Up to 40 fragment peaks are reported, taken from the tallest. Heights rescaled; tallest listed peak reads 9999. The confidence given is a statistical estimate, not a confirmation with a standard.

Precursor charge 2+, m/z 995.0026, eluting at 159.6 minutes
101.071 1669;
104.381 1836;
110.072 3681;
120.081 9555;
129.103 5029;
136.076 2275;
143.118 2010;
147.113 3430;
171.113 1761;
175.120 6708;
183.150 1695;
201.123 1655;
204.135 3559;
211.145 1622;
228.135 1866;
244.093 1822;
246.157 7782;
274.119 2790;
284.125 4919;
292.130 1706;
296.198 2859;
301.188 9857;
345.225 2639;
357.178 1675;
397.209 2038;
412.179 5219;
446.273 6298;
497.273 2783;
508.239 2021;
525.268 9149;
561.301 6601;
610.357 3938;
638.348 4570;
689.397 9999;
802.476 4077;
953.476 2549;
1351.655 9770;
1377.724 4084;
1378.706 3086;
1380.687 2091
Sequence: IPADQLPATEC[Trioxidation]LKDTVAR
Chance of being right: 0.90
Close rivals: none close
Precursor mass error: +1.1 ppm | Explained intensity: 61% | Bond coverage: 12 of 17 | From protein: 2,3-bisphosphoglycerate-dependent phosphoglycerate mutase (gpmA, Q7WQN2) | Location: 141-158 | Organism: Bordetella bronchiseptica
Peak labels: 175.120 -> y1, 246.157 -> y2, 345.225 -> y3, 446.273 -> y4, 561.301 -> y5, 689.397 -> y6, 802.476 -> y7, 953.476 -> y8, 1351.655 -> y12, 211.145 -> b2, 397.209 -> b4, 525.268 -> b5, 638.348 -> b6, 508.239 -> b5-NH3, 183.150 -> a2, 497.273 -> a5, 610.357 -> a6, 143.118 -> internal VA-CO, 171.113 -> internal VA, 201.123 -> internal TV, 244.093 -> internal DQ, 284.125 -> internal PAD, 357.178 -> internal DQL, 101.071 -> imm. Q

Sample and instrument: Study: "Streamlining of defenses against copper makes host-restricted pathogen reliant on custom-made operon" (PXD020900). The sample was prepared from Bordetella bronchiseptica. enzyme=trypsin. Mass spectrometer: Q Exactive.